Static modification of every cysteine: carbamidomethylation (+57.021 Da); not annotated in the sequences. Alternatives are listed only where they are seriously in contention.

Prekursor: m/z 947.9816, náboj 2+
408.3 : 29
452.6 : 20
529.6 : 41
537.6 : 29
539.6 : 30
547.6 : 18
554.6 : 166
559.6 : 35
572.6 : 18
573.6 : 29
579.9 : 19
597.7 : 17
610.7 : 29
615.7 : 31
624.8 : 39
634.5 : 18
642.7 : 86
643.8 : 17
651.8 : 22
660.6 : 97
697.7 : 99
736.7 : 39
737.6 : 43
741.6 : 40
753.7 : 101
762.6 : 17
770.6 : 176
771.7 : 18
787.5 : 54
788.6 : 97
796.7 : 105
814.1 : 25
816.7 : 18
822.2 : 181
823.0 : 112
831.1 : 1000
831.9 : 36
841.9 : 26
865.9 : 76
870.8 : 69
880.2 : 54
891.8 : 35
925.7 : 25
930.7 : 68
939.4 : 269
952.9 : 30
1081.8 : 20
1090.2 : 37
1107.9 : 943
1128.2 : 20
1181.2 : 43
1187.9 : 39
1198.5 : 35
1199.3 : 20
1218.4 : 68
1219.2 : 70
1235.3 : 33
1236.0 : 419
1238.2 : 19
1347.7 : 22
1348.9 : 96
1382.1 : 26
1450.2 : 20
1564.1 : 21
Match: FSPNTLQPTIVSASW[Trp->Kynurenin]DK
Confidence in the match: 0.85
PTMs: oxidation to kynurenine on W15 | Formula: C85H131N21O28 | Precursor mass error: +0.7 ppm | Matched intensity: 71% | Bond coverage: 9 of 16 | Protein match: Small ribosomal subunit protein RACK1z (RACK1A, O24456) | Location: 158-174 | Species: Arabidopsis thaliana | Precursor neutral mass: 1893.949 Da | Residues whose order the peaks leave open: F1-S2, N4-T5, P8-I10, S14-K17
Peak assignments:
m/z 831.1: y15++
m/z 1107.9: y10+
m/z 1236.0: y11+
m/z 939.4: precursor-H2O++
m/z 822.2: y15-H2O++
m/z 770.6: b7-H2O+
m/z 554.6: y10++
m/z 796.7: y7+
m/z 697.7: y6+
m/z 660.6: b6+
m/z 788.6: b7+
m/z 1348.9: y12+
m/z 642.7: b6-H2O+
m/z 529.6: b5-H2O+
m/z 891.8: y8-H2O+
m/z 539.6: y4+
m/z 610.7: y5+
m/z 1564.1: y14+
m/z 1081.8: b10-H2O+
m/z 643.8: b6-H2O+ iso1

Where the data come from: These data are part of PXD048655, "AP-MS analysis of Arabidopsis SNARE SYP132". Organism of origin: Arabidopsis thaliana. Sample conditions: material: plasma membrane fraction, GFP-trap co-immunoprecipitate. Protease used: trypsin. Acquired on LTQ Orbitrap Elite with CID. The fragment scans are low resolution (about ±0.5 m/z).